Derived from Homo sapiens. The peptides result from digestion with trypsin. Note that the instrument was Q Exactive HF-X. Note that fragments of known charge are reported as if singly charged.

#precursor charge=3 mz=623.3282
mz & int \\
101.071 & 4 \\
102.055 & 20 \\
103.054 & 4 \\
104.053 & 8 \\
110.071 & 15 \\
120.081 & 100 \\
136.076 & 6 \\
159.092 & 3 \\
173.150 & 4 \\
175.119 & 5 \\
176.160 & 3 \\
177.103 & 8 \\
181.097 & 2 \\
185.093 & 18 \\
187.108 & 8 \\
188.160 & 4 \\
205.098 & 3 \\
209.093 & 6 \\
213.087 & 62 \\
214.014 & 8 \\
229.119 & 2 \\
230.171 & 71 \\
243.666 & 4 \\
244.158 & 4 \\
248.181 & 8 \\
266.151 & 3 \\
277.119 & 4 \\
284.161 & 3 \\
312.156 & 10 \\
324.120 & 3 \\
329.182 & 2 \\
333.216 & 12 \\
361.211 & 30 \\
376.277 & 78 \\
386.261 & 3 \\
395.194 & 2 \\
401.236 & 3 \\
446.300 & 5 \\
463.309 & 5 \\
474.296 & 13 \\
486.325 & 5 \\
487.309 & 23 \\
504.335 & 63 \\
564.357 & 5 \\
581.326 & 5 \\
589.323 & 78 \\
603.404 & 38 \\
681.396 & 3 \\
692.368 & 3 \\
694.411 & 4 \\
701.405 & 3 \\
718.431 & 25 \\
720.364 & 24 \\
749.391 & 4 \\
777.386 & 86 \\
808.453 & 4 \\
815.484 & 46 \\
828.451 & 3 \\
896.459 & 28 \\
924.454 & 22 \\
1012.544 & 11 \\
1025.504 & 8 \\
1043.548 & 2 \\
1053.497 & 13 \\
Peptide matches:
1) (+229.16)-MIDMGFEPDVQK(+229.16) - 99%
Formula: C77[13C]8H136N16[15N]2O24S2
Calculated monoisotopic mass: 1866.9625 Da
Cleavages seen: 11 of 11
From protein: Probable ATP-dependent RNA helicase DDX23 (DDX23, Q9BUQ8)
Location: 554-565
Matched peaks:
| m/z | ion |
|---|---|
| 120.081 | imm F |
| 777.386 | b(5) |
| 589.323 | b(3) |
| 376.277 | y(1) |
| 230.171 | intact tag |
| 504.335 | y(2) |
| 213.087 | internal-PD |
| 815.484 | y(5) |
| 603.404 | y(3) |
| 361.211 | b(1) |
| 896.459 | a(6) |
| 718.431 | y(4) |
| 720.364 | b(4) |
| 487.309 | y(2)-NH3 |
| 924.454 | b(6) |
| 102.055 | imm E |
| 185.093 | internal-PD-CO |
| 1053.497 | b(7) |
| 474.296 | b(2) |
| 333.216 | a(1) |
| 312.156 | internal-PDV |
| 104.053 | imm M |
| 177.103 | internal-GF-CO |
| 1025.504 | a(7) |
| 486.325 | y(2)-H2O |
| 446.300 | a(2) |
| 244.158 | y(2)-NH3++ |
| 277.119 | internal-FE |
| 101.071 | imm Q |
| 749.391 | a(5) |
| 692.368 | a(4) |
| 205.098 | internal-GF |
| 701.405 | y(4)-NH3 |
| 229.119 | internal-ID |